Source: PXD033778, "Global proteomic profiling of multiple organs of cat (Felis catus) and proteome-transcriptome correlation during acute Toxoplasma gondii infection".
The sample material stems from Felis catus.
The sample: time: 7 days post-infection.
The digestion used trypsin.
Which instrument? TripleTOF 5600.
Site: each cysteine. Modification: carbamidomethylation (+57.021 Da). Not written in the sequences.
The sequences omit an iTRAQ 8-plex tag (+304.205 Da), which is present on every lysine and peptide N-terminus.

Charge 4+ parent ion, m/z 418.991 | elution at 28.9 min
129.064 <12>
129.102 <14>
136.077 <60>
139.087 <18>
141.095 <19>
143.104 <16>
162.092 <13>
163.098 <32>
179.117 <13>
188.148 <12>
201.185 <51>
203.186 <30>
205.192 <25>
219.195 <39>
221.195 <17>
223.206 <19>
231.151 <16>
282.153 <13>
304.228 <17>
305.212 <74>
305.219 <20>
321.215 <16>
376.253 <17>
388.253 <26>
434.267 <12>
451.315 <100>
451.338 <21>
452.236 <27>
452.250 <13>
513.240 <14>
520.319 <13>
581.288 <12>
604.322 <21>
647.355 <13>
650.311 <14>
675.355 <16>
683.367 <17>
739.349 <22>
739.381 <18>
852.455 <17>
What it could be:
* APDSIDYRK - 70%
* M[+15.9949]ESALEQLK - 5%
The evidence is split between these peptides.
Neutral mass: 1671.935 Da
Peak assignments for the leading candidate: 451.32: y1, 376.25: b1, 675.36: b4, 136.08: Y immonium, 305.21: tag ion